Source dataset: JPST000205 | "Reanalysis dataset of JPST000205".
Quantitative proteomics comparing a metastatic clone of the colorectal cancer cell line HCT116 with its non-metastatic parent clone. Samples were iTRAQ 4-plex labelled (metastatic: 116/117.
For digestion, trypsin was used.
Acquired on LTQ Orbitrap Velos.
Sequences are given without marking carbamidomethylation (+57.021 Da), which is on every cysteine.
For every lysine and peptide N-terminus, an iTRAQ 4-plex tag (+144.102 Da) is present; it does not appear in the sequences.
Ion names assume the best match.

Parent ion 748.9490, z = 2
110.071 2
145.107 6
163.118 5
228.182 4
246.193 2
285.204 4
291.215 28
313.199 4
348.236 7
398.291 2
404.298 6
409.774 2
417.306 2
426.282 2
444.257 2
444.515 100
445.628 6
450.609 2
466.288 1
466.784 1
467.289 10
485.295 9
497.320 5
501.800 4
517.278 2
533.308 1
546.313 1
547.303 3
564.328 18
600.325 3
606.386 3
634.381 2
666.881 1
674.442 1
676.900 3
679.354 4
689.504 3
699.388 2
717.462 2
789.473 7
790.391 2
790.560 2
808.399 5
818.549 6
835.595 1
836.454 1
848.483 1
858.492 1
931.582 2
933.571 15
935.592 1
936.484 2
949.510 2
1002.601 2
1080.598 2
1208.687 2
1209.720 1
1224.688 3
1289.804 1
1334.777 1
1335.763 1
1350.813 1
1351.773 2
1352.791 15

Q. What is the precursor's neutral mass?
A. 1495.883 Da, i.e. (m/z − 1.00728) × 2.

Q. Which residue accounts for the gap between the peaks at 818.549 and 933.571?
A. The separation is 115.022, consistent with aspartate (D) at residue mass 115.027.

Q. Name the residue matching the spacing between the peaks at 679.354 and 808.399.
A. Gap 129.045: glutamate (E), residue mass 129.043.

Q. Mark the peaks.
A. y1 = 291.215 | y2 = 404.298 | b1 = 417.306 | b4++ = 467.289 | b5++ = 547.303 | y3 = 564.328 | y4 = 679.354 | b2 = 689.504 | y5-H2O = 790.391 | y5 = 808.399 | b3 = 818.549 | b4 = 933.571 | y6 = 1080.598

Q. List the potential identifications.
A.
1. KKEDCLK: firm

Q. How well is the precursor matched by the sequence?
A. The calculated m/z equals 748.9513; accordingly, the error equals -3.0 ppm.

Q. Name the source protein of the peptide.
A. Protein FAM98B (FAM98B, Q52LJ0), residues 109 to 115.

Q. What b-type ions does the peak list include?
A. b1, b2, b3, b4 and b5.